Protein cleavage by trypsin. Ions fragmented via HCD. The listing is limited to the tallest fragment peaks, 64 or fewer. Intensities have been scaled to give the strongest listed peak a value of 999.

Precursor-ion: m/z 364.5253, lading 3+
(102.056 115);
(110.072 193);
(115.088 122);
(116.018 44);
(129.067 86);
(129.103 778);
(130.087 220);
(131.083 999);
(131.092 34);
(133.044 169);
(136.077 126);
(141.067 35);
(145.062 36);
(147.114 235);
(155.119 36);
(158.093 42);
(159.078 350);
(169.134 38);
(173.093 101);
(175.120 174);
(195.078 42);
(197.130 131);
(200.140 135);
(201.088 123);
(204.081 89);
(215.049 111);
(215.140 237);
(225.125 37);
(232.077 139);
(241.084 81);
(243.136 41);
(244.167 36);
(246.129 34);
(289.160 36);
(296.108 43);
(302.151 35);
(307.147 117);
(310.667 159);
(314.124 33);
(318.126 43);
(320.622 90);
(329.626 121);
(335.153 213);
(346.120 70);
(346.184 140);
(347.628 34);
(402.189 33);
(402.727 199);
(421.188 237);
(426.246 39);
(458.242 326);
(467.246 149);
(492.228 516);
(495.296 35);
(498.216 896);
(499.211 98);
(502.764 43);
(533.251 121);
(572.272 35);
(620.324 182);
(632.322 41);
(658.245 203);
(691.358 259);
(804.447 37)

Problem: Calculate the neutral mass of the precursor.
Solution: 1090.554 Da, where the mass equals 3 times (m/z − 1.00728).

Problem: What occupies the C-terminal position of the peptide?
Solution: K = lysine.

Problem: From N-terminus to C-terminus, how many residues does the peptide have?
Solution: The peptide is 11 residues long.

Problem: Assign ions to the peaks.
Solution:
102.056 → immonium E
129.067 → int. AG
129.103 → y1-H2O
130.087 → y1-NH3
131.083 → a2
131.092 → y1-NH3 iso1
133.044 → immonium C(cam)
141.067 → b2-H2O
147.114 → y1
159.078 → b2
173.093 → int. AE-CO
200.140 → int. AK
201.088 → int. AE
215.140 → int. EL-CO
225.125 → int. EL-H2O
243.136 → int. EL
302.151 → y6-NH3^2
307.147 → y2
310.667 → y6^2
346.120 → int. AGGC[Carbamidomethyl]
346.184 → y7^2
402.727 → y8^2
421.188 → y4
458.242 → y9-H2O^2
467.246 → y9^2
492.228 → y5
502.764 → y10^2
620.324 → y6
691.358 → y7
804.447 → y8

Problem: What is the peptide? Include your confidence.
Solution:
1) SAELAKAGGC[Carbamidomethyl]K 99%

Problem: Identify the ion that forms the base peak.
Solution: At m/z 131.083 the ion is a2, which denotes the first 2 residues (SA), charge 1+, minus CO.

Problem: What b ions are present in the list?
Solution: b2.

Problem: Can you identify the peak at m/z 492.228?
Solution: The ion y5 gives the peak at m/z 492.228; it corresponds to the last 5 residues (AGGCK), charge 1+.